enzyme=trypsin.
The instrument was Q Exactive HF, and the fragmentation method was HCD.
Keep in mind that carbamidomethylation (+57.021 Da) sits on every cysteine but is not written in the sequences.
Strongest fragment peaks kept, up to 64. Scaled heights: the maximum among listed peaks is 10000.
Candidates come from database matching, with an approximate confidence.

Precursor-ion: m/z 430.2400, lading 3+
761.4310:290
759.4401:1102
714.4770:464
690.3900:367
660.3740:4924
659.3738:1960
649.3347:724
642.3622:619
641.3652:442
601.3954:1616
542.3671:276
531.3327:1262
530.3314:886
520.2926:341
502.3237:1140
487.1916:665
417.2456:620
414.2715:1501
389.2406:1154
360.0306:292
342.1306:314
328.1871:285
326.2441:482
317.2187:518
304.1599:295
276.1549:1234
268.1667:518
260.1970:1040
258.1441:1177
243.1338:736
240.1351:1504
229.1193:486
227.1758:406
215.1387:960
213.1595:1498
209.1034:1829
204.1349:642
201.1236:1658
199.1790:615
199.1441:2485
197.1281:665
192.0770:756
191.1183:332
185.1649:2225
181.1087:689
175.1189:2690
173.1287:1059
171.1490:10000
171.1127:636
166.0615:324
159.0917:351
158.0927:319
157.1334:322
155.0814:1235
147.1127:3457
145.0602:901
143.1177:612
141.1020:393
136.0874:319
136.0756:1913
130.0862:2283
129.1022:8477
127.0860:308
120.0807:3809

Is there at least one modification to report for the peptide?
No reportable modification.

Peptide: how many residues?
Its length is 11 residues.

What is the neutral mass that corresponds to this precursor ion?
1287.698 Da, calculated as (m/z − 1.00728) × 3.

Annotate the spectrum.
{"y1 +K": 147.1127, "y2 +L": 260.1970, "y3 +G": 317.2187, "y4 +P": 414.2715, "y5 +K": 542.3671, "b2 +AH": 209.1034, "b4 +YD": 487.1916, "y1-H2O": 129.1022, "y1-NH3": 130.0862, "a2": 181.1087, "internal PGL": 268.1667, "immonium F": 120.0807, "immonium Y": 136.0756}

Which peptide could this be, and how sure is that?
AHYDIFKPGLK - 99%

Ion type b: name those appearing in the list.
b2 and b4.

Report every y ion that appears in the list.
y1, y2, y3, y4 and y5.

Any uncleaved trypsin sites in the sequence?
Count: 0.